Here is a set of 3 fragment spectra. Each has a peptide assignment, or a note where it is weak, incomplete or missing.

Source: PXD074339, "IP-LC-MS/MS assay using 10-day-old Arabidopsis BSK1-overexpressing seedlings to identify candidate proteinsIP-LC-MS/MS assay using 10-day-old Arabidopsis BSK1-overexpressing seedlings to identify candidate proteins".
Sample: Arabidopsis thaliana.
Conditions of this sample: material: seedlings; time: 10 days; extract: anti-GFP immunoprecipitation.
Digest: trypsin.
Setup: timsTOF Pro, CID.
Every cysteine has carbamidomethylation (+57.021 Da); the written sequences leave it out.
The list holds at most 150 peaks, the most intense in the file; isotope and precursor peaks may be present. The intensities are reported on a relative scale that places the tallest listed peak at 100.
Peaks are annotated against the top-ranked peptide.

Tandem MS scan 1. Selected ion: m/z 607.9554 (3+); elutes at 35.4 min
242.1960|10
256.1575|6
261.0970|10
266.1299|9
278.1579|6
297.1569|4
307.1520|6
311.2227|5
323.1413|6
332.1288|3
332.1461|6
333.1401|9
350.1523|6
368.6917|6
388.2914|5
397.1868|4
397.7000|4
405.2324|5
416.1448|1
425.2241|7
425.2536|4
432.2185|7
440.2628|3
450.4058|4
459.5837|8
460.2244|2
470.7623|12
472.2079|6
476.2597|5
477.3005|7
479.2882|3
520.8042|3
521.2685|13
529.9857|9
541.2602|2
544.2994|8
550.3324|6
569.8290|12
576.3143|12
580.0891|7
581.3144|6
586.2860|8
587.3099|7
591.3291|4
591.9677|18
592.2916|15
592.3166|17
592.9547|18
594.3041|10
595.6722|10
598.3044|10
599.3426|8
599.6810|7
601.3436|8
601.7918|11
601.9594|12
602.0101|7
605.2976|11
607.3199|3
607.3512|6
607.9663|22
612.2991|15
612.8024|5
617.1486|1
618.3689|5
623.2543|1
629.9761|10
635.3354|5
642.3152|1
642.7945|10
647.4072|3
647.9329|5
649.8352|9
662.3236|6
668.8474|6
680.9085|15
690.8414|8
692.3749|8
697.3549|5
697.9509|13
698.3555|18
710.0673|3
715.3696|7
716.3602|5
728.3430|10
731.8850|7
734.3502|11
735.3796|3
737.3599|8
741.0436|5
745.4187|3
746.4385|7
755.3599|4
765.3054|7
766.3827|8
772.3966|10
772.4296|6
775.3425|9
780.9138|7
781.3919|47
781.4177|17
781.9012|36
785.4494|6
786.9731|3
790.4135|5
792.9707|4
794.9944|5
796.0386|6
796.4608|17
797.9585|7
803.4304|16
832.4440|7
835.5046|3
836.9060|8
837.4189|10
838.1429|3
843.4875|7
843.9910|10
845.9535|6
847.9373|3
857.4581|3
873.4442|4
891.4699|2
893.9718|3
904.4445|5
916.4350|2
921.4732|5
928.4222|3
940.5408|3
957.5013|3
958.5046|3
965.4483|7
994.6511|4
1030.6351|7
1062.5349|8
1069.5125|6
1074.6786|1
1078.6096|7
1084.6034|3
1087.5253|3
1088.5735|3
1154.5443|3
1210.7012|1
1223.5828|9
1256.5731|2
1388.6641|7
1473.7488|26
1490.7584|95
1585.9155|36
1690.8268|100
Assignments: 261.10 (b2) | 278.16 (y2) | 332.13 (b3) | 405.23 (internal PGIH) | 521.27 (y14(3+)) | 592.32 (y5) | 601.96 (p-18(3+)) | 607.97 (p(3+)) | 612.30 (y10(2+)) | 612.80 (y10(2+) isotope) | 668.85 (y11(2+)) | 697.35 (y12(2+)) | 737.36 (y6-18) | 772.40 (y14-18(2+)) | 781.39 (y14(2+)) | 836.91 (y15-18(2+)) | 837.42 (y15-17(2+)) | 957.50 (y8) | 958.50 (y8 isotope) | 1069.51 (y9-17) | 1223.58 (y10) | 1473.75 (y13-17) | 1490.76 (y13) | 1690.83 (y15)
Assignment: MEAPGIHETTYNSIMK
Estimated probability: 85%
Alternative assignments: none found
Modifications: none | Organism: Arabidopsis thaliana

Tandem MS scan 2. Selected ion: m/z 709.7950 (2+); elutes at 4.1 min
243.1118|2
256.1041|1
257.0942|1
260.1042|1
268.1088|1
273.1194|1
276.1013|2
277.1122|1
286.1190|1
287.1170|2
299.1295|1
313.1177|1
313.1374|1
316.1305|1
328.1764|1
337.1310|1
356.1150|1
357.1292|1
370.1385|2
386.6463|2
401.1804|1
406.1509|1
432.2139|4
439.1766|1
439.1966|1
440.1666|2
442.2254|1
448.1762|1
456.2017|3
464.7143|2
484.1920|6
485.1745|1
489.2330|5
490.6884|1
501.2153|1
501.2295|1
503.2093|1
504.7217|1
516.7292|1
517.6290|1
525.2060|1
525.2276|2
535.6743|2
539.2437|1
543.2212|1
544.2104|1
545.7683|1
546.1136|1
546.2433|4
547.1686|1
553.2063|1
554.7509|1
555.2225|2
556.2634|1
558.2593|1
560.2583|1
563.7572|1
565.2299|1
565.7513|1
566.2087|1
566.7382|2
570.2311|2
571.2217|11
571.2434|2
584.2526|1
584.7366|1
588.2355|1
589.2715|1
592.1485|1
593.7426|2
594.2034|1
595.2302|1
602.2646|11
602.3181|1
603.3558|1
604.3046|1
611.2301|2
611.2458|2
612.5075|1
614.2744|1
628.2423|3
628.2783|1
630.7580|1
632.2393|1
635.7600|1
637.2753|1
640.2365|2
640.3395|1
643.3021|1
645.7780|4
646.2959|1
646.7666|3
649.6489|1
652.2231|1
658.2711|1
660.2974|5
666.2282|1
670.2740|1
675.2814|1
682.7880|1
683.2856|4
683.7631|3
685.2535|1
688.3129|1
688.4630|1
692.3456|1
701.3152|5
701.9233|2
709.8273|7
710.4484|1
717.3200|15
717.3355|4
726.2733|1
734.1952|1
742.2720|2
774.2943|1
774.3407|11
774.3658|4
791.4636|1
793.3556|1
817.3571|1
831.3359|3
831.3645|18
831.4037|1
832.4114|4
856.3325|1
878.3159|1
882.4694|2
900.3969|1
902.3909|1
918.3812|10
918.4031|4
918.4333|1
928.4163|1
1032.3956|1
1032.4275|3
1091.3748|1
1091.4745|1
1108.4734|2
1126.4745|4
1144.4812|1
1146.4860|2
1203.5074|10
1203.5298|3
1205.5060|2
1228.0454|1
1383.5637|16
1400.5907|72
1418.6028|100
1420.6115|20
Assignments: 273.12 (b3) | 276.10 (y2) | 286.12 (internal GGGN) | 313.12 (b4-17) | 316.13 (internal GGNS) | 328.18 (internal GGGR) | 370.14 (b5-17) | 432.21 (y3) | 484.19 (b6-17) | 489.23 (y4) | 501.22 (b6) | 516.73 (y12(2+)) | 546.24 (y5) | 565.23 (y14-17(2+)) | 570.23 (b7-18) | 571.22 (b7-17) | 588.24 (b7) | 593.74 (y15-17(2+)) | 602.26 (y15(2+)) | 628.24 (b8-17) | 645.78 (y16(2+)) | 660.30 (y7) | 685.25 (b9-17) | 717.32 (y8) | 742.27 (b10-17) | 774.34 (y9) | 831.36 (y10) | 856.33 (b12-17) | 900.40 (y11-18) | 918.38 (y11) | 1032.43 (y12) | 1126.47 (b15-17) | 1146.49 (y14) | 1203.51 (y15) | 1418.60 (p)
Assignment: QSGGGNSGGGGGGGRPC
Estimated probability: 99%
Alternative assignments: none found
Modifications: only the fixed ones

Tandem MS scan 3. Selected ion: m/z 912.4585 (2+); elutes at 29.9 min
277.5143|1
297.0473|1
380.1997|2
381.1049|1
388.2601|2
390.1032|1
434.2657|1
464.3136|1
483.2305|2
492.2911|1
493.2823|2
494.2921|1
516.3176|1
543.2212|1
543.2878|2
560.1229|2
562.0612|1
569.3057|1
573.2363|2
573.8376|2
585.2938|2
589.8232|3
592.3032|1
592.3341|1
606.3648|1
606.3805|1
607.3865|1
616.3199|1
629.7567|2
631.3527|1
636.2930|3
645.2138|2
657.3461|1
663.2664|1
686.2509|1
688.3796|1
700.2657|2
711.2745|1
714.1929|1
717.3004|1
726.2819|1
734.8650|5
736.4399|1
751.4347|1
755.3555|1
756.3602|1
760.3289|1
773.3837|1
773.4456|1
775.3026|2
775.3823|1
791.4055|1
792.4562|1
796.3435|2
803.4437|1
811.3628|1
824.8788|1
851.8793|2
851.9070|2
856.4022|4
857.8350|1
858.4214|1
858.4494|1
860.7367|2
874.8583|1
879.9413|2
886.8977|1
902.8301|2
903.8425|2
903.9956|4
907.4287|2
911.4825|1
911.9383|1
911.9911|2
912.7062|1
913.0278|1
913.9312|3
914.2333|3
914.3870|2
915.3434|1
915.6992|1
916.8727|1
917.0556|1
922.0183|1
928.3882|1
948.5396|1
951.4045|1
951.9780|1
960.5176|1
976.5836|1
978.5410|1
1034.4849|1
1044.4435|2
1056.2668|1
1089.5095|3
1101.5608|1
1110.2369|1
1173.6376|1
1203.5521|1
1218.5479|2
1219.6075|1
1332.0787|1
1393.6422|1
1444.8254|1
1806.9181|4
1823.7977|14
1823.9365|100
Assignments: 388.26 (y4) | 493.28 (b4) | 516.32 (y5) | 606.36 (b5) | 631.35 (y6) | 688.38 (y7) | 734.87 (y14(2+)) | 773.45 (b7-18) | 775.38 (b14(2+)) | 791.41 (y15(2+)) | 1218.55 (y12) | 1823.94 (p)
Assignment: EILHIQGGQCGN[Deamidated]QIGAK
Estimated probability: 30%
Alternative assignments: EILHIQ[Deamidated]GGQCGNQIGAK (30%); EILHIQGGQCGNQ[Deamidated]IGAK (10%)
Localization is not certain.